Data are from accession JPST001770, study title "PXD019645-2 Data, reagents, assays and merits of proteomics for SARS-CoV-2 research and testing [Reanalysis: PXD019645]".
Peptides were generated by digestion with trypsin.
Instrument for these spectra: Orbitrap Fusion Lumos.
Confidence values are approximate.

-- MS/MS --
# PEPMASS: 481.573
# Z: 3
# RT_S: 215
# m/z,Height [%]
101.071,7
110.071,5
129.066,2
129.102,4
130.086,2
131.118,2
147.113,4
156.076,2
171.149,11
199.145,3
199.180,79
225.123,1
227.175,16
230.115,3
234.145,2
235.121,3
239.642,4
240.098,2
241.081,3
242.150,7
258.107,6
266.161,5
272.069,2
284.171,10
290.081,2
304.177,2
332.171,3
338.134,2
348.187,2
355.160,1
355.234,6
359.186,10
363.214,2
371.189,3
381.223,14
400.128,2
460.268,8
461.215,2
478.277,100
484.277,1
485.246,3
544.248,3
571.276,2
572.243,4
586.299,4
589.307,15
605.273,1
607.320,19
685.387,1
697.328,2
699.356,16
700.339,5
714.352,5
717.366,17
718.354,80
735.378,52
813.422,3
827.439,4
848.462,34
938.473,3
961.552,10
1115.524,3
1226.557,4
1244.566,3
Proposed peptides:
  VVEC[+57.0215]QLQTHNSK (fairly confident, 90%)
PTMs: carbamidomethylation on C4 | Chemical formula: C59H99N19O21S | Monoisotopic mass: 1441.6984 Da | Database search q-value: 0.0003 | Neutral mass: 1441.697 Da | Residues whose order the peaks leave open: C4-Q5
Peak assignments: immonium Q (101.071), immonium H (110.071), y1-H2O (129.102), y1-NH3 (130.086), y1 (147.113), a2 (171.149), b2 (199.145), y2 (234.145), y3 (348.187), y4 (485.246), y5 (586.299), y6-NH3 (697.328), y6 (714.352), y7 (827.439), y8-NH3 (938.473), y9 (1115.524), y10-H2O (1226.557), y10 (1244.566)